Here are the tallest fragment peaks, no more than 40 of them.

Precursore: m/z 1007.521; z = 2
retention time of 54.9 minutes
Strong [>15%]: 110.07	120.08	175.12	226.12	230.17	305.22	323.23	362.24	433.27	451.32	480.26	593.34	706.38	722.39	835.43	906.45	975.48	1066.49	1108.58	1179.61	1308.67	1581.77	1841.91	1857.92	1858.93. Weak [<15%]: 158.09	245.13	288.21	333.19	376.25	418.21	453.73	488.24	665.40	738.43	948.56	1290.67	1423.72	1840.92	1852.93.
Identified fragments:
175.12 → y1
333.19 → y3
480.26 → y4
593.34 → y5
722.39 → y6
948.56 → y8
1108.58 → y9
1179.61 → y10
1308.67 → y11
1581.77 → y14
362.24 → b1
433.27 → b2
706.38 → b5
906.45 → b7
1066.49 → b8
158.09 → y1-NH3
245.13 → y2-NH3
1290.67 → y11-H2O
120.08 → immonium F
305.22 → intact tag
Top candidate: [+304.2071]-GAGTDEAC[+57.0215]LIEIFASR, probability 0.99
Chemical formula: C80[13C]7H141N21[15N]2O29S
Theoretical neutral mass: 2013.0162 Da
Share of listed intensity explained: 59%
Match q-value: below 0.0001
From protein: Annexin A11 (Anxa11, P97384)
Taxon: Mus musculus
Measured neutral mass: 2013.027 Da
Order not fixed by the main ion series: G3-D5, A14-S15

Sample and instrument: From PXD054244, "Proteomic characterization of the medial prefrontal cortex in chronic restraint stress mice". The sample comes from Mus musculus. Sample details: material: medial prefrontal cortex. Proteolysis was carried out with trypsin. The measurements were made on Orbitrap Fusion Lumos.